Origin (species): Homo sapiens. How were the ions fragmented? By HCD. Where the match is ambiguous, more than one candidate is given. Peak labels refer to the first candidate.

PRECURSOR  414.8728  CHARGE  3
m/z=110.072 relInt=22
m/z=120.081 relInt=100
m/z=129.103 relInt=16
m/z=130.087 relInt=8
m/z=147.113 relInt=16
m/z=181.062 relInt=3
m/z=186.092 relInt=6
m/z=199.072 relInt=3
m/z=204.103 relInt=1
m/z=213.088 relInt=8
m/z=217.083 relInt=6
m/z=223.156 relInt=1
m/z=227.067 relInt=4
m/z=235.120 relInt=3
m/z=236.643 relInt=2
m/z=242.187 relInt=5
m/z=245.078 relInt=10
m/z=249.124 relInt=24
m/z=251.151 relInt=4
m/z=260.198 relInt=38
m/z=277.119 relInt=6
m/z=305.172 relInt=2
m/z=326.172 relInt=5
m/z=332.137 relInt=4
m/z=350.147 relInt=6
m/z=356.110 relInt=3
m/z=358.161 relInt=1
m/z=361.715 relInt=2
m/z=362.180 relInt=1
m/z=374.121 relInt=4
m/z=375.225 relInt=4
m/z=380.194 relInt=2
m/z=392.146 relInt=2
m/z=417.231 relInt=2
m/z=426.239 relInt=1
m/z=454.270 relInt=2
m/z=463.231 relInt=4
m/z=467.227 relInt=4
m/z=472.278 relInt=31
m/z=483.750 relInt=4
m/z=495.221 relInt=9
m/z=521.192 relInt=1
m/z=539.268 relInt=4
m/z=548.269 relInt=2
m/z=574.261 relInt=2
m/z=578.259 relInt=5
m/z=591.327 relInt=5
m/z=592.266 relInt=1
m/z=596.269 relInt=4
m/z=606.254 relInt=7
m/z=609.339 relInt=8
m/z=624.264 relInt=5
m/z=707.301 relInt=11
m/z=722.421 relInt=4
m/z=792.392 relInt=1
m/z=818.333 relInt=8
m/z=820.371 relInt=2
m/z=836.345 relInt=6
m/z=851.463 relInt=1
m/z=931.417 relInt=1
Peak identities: 147.113: y1 +K; 260.198: y2 +L; 375.225: y3 +D; 472.278: y4 +P; 236.643: y4(2+); 609.339: y5 +H; 305.172: y5(2+); 722.421: y6 +L; 361.715: y6(2+); 851.463: y7 +E; 426.239: y7(2+); 483.750: y8(2+) +D; 548.269: y9(2+) +E; 277.119: b2 +FE; 392.146: b3 +D; 521.192: b4 +E; 129.103: y1-H2O; 130.087: y1-NH3; 242.187: y2-H2O; 454.270: y4-H2O; 591.327: y5-H2O; 417.231: y7-H2O(2+); 539.268: y9-H2O(2+); 249.124: a2; 213.088: internal PD; 217.083: internal ED-CO; 223.156: internal LH-CO; 227.067: internal ED-H2O; 235.120: internal HP; 245.078: internal ED; 251.151: internal LH; 326.172: internal PDL; 350.147: internal HPD; 356.110: internal EDE-H2O; 358.161: internal DEL; 362.180: internal ELH-H2O; 374.121: internal EDE; 380.194: internal ELH; 463.231: internal LHPD; 495.221: internal DELH; 110.072: immonium H; 120.081: immonium F
Peptide call: FEDELHPDLK
Confidence in the match: confident
PTMs: none
Theoretical neutral mass: 1241.5928 Da
Species: Homo sapiens
Measured neutral mass: 1241.597 Da